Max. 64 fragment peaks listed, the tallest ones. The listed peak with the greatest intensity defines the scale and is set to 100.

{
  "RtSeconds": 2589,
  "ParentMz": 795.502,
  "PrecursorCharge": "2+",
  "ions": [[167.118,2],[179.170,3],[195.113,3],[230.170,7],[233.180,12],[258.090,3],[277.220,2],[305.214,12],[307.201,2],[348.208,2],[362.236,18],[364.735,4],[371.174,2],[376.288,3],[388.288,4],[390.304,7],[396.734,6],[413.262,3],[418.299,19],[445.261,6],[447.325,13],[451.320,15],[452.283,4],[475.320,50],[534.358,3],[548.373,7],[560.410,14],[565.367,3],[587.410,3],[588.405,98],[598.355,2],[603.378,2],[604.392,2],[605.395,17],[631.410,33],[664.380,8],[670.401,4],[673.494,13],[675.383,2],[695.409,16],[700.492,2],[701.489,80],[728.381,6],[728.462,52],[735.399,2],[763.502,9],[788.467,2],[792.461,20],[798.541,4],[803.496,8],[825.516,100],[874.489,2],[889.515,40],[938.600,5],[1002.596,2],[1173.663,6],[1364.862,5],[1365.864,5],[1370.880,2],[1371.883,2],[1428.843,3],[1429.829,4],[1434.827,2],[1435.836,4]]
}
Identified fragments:
451.320,y1
598.355,y2
695.409,y3
792.461,y4
396.734,y4++
889.515,y5
445.261,y5++
1002.596,y6
362.236,b1
475.320,b2
588.405,b3
701.489,b4
798.541,b5
534.358,y2-CH4SO
631.410,y3-CH4SO
728.462,y4-CH4SO
364.735,y4-CH4SO++
825.516,y5-CH4SO
413.262,y5-CH4SO++
938.600,y6-CH4SO
447.325,a2
560.410,a3
673.494,a4
763.502,precursor-CH4SO++
167.118,PP-CO internal
195.113,PP internal
305.214,cleaved tag
Proposed peptides:
1. [TMTpro]-GLLLPPPM[Oxidation]K[TMTpro]: 0.99
Chemical formula: C62[13C]14H130N12[15N]4O17S
Matched intensity: 78%
From protein: Eukaryotic translation initiation factor 5B (EIF5B, O60841)
Residues whose order the peaks leave open: none

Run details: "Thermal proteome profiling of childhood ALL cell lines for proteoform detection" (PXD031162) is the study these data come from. The sample was taken from Homo sapiens. enzyme=trypsin. Instrument = Q Exactive HF; fragmentation = HCD.